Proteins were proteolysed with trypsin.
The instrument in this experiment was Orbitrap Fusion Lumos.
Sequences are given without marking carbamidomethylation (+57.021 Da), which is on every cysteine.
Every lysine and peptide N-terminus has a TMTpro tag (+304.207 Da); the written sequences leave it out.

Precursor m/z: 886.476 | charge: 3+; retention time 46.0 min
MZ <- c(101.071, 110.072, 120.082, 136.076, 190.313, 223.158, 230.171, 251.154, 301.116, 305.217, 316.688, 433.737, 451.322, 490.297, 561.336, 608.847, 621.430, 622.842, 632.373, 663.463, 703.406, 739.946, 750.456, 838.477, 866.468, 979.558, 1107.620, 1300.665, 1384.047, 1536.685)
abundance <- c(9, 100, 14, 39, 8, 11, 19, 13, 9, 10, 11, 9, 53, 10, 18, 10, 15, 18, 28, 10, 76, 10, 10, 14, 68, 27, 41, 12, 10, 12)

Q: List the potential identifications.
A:
1) ANAAAYLQHLCFENEGIK (confidence 0.99)

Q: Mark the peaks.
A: 101.071 (imm(Q)), 110.072 (imm(H)), 120.082 (imm(F)), 136.076 (imm(Y)), 223.158 (int HL-CO), 251.154 (int HL), 301.116 (int NEG), 305.217 (intact tag), 451.322 (y1), 490.297 (b2), 561.336 (b3), 621.430 (y3), 622.842 (b9++), 632.373 (b4), 703.406 (b5), 838.477 (a6), 866.468 (b6), 979.558 (b7), 1107.620 (b8), 1300.665 (y8)

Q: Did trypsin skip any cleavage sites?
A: Missed cleavages: none.

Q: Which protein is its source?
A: Splicing regulator ARVCF (Arvcf, P98203), residues 378 to 395.

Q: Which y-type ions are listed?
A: y1, y3 and y8.

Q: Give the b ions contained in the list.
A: b2, b3, b4, b5, b6, b7, b8 and b9.